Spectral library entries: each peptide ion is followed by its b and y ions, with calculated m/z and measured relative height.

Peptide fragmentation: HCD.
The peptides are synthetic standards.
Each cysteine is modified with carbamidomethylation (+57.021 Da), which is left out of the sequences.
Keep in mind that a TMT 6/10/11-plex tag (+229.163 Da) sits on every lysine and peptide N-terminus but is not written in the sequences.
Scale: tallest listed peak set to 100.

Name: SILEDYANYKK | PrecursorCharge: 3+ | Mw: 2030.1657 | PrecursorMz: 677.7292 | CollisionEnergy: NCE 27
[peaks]
317.202,10 b1;367.270,4 y2^2;376.276,11 y1;430.286,10 b2;448.802,10 y3^2
505.824,8 y4^2;541.342,6 y5^2;543.370,6 b3;622.874,100 y6^2;680.387,8 y7^2
733.534,2 y2;744.909,6 y8^2;787.440,24 b5;801.451,9 y9^2;828.456,6 b10^2
857.993,6 y10^2;896.597,1 y3;950.503,1 b6;1021.540,2 b7

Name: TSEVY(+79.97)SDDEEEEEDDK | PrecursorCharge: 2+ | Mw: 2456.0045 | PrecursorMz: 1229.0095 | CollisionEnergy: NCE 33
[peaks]
331.218,30 b1;376.276,100 y1;418.250,15 b2;491.303,68 y2;547.292,42 b3
606.330,17 y3;646.361,26 b4;735.372,19 y4;864.415,18 y5;889.391,16 b5
976.423,7 b6;993.457,17 y6;1091.450,24 b7;1206.476,34 b8;1251.543,29 y8
1335.519,11 b9;1366.570,27 y9;1464.562,7 b10;1568.629,13 y11;1593.604,8 b11
1722.647,6 b12;1811.658,8 y12;1966.716,8 b14

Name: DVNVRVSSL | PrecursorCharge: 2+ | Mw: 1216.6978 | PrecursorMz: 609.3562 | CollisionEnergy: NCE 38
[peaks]
132.102,13 y1;219.134,40 y2;306.166,9 y3;345.197,82 b1;407.243,89 b5^2
444.266,33 b2;456.777,9 b6^2;500.293,16 b7^2;543.809,40 b8^2;558.308,100 b3
561.336,10 y5;657.377,44 b4;660.404,10 y6;774.447,19 y7;873.515,92 y8

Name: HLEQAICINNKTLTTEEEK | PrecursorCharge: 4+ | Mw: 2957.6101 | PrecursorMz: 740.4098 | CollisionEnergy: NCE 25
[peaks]
369.211,12 b4^2;376.276,11 y1;404.729,39 b5^2;432.729,2 y5^2;461.271,12 b6^2
480.313,1 b2;483.253,2 y6^2;505.318,13 y2;541.287,17 b7^2;594.003,8 b11^3
597.829,5 b8^2;609.356,4 b3;627.685,7 b12^3;634.361,18 y3;654.850,5 b9^2
665.380,1 b13^3;680.035,2 y13^3;699.063,4 b14^3;711.872,2 b10^2;737.414,4 b4
741.408,100 y15^3;763.404,11 y4;768.948,6 y9^2;808.451,13 b5;818.774,2 b17^3
825.969,10 y10^2;864.451,14 y5;882.991,23 y11^2;890.501,5 b11^2;921.536,13 b6
939.533,13 y12^2;941.024,4 b12^2;965.499,16 y6;997.567,11 b13^2;1019.548,28 y13^2
1048.090,5 b14^2;1076.090,5 y14^2;1078.583,4 y7;1081.566,2 b7;1098.614,2 b15^2
1111.609,2 y15^2;1163.135,2 b16^2;1179.631,4 y8;1194.650,1 b8

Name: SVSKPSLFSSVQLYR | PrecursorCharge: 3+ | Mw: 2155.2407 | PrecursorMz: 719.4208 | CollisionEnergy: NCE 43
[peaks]
175.119,100 y1;317.202,92 b1;338.182,21 y2;416.271,50 b2;430.784,71 b4^2
451.266,12 y3;479.310,3 b5^2;503.303,39 b3;522.826,52 b6^2;579.368,64 b7^2
652.903,39 b8^2;678.393,8 y5;696.419,49 b9^2;739.935,48 b10^2;765.425,14 y6
789.469,15 b11^2;827.480,6 y12^2;852.457,27 y7;860.561,10 b4;870.996,6 y13^2
920.530,4 y14^2;999.526,35 y8;1112.610,12 y9;1157.729,4 b7;1199.642,12 y10
1296.695,90 y11

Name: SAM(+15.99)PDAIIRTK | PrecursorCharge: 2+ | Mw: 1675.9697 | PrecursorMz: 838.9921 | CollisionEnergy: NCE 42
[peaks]
317.202,82 b1;376.276,32 y1;388.239,98 b2;430.300,2 y5^2;465.819,45 y6^2
477.323,38 y2;535.275,7 b3;571.858,12 y8^2;633.424,8 y3;746.509,11 y4
747.354,3 b5;859.593,6 y5;930.630,100 y6;1045.657,6 y7;1142.709,44 y8

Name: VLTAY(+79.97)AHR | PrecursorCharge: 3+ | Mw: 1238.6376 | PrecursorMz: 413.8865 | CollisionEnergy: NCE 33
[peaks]
156.593,15 y2^2;175.119,49 y1;192.111,11 y3^2;312.178,39 y2;313.626,21 y4^2
329.239,100 b1;349.145,23 y5^2;383.215,60 y3;399.668,6 y6^2;442.323,90 b2
533.270,2 b7^2;543.370,49 b3;614.407,31 b4;626.245,73 y4;697.282,45 y5
798.329,9 y6;857.437,5 b5;911.414,1 y7;928.474,2 b6

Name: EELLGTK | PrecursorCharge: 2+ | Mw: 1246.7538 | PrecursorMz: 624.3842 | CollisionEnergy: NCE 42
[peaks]
359.213,63 b1;376.276,43 y1;477.323,18 y2;488.255,100 b2;534.345,54 y3
601.339,58 b3;647.429,25 y4;714.424,26 b4;760.513,12 y5;771.445,13 b5
872.493,6 b6;889.556,9 y6

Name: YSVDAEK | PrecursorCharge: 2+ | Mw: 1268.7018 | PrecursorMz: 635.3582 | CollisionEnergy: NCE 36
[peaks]
376.276,59 y1;393.234,51 b1;480.266,28 b2;505.318,19 y2;576.355,100 y3
579.334,20 b3;691.382,40 y4;694.361,89 b4;765.398,22 b5;790.451,8 y5
877.483,53 y6;894.441,38 b6

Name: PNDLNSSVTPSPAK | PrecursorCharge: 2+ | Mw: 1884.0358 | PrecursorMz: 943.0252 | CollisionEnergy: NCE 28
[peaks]
376.276,44 y1;441.266,8 b2;447.313,2 y2;544.366,66 y3;556.293,100 b3
631.398,5 y4;669.377,18 b4;728.450,98 y5;783.420,18 b5;829.498,43 y6
870.452,11 b6;928.567,16 y7;957.484,17 b7;1015.599,9 y8;1056.552,20 b8
1102.631,9 y9;1157.600,34 b9;1216.673,9 y10;1329.758,18 y11;1341.685,7 b11
1509.775,3 b13

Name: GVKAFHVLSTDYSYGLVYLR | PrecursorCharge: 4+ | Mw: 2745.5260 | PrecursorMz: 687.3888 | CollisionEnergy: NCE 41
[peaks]
175.119,15 y1;287.192,1 b1;288.203,3 y2;366.899,18 b6^3;372.263,5 b3^2
386.260,2 b2;399.922,7 b7^3;407.781,19 b4^2;437.616,2 b8^3;451.266,9 y3
481.315,93 b5^2;538.652,8 b11^3;549.845,100 b6^2;550.335,53 y4;599.379,28 b7^2
655.921,12 b8^2;663.419,7 y5;699.437,4 b9^2;720.440,36 y6;749.961,1 b10^2
807.474,14 b11^2;814.555,3 b4;883.504,20 y7;961.624,6 b5;970.536,18 y8
1098.682,2 b6;1133.599,9 y9;1248.626,4 y10;1349.674,3 y11;1436.706,5 y12
1549.790,2 y13

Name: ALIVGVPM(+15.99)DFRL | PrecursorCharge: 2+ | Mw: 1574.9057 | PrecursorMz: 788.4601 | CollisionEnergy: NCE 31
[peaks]
288.203,2 y2;301.207,25 b1;414.291,33 b2;435.271,100 y3;527.375,32 b3
550.298,1 y4;626.444,20 b4;683.465,16 b5;722.913,4 b11^2;782.534,30 b6
794.387,6 y6;950.476,5 y8;1049.545,5 y9;1141.649,5 b9;1162.629,3 y10
1275.713,2 y11

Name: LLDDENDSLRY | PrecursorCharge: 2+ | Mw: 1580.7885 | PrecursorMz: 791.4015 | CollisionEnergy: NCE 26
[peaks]
338.182,3 y2;343.254,24 b1;451.266,4 y3;456.338,17 b2;538.298,89 y4
571.365,62 b3;653.325,3 y5;686.392,68 b4;700.865,56 b10^2;767.368,22 y6
815.435,24 b5;896.411,72 y7;929.478,7 b6;1011.438,72 y8;1044.505,100 b7
1126.465,24 y9;1131.537,16 b8;1239.549,39 y10;1244.621,10 b9